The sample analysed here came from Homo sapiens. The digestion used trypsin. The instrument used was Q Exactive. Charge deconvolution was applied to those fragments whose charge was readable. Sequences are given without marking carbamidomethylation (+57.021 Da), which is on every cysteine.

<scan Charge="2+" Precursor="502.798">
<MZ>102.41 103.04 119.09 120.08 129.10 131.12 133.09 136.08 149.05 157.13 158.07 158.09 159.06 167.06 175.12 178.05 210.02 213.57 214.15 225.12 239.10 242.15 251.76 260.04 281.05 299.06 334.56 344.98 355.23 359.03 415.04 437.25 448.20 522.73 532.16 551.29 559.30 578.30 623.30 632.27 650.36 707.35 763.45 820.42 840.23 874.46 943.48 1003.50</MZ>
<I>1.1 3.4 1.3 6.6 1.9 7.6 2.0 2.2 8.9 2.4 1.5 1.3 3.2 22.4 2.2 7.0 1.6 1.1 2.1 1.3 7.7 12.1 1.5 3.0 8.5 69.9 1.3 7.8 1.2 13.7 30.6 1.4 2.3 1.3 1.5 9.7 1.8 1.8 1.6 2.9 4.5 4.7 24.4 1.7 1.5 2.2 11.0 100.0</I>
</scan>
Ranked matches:
1. QLLAALGYR	good
Modifications: none
Formula: C46H77N13O12
Calculated mass: 1003.5815 Da
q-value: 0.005
Protein match: Phosphatidylinositol 3,4,5-trisphosphate-dependent Rac exchanger 1 protein (PREX1, Q8TCU6)
Organism: Homo sapiens
Order not shown by the fragments: Q1-L2, A4-Y8
Assignments: y1 175.12, y6 650.36, y7 763.45, b2 242.15, b3 355.23, y1-NH3 158.09, b2-NH3 225.12, a2 214.15, immonium Y 136.08